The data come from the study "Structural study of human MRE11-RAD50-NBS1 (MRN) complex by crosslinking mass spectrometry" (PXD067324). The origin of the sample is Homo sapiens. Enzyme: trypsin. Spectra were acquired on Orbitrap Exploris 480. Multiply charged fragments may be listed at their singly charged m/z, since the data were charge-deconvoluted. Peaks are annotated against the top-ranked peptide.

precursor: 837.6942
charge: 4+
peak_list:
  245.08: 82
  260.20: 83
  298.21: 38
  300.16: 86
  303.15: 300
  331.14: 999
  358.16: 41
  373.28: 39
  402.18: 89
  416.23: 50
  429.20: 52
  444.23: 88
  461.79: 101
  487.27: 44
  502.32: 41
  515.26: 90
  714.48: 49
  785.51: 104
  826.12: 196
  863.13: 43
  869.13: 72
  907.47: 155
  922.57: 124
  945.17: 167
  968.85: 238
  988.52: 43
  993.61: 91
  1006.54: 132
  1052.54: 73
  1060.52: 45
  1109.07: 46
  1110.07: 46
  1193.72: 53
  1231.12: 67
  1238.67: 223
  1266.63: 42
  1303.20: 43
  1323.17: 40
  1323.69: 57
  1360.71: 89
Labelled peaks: 260.20: y2 +IK, 373.28: y3 +I, 502.32: y4 +E, 714.48: y6 +LV, 785.51: y7 +A, 922.57: y8 +H, 461.79: y8^2+, 993.61: y9 +A, 1193.72: y11 +SL, 1238.67: y22^2+, 826.12: y22^3+, 1303.20: y23^2+ +E, 869.13: y23^3+, 1360.71: y24^2+ +D, 907.47: y24^3+, 945.17: y25^3+ +L, 968.85: y26^3+ +A, 1006.54: y27^3+ +I, 331.14: b3 +C[Carbamidomethyl]GI, 444.23: b4 +I, 515.26: b5 +A, 303.15: a3, 416.23: a4, 487.27: a5, 245.08: internal DE, 298.21: internal IIA, 300.16: internal ALD, 358.16: internal LDE, 429.20: internal ALDE
Suggested sequence: C[Carbamidomethyl]GIIALDEPTTNLDRENIESLAHALVEIIK, 90%
PTMs: carbamidomethylation on C1
Error: +1.0 ppm
Bonds covered: 14 of 29
Neutral mass: 3346.748 Da
Cleavage: one end was not made by the enzyme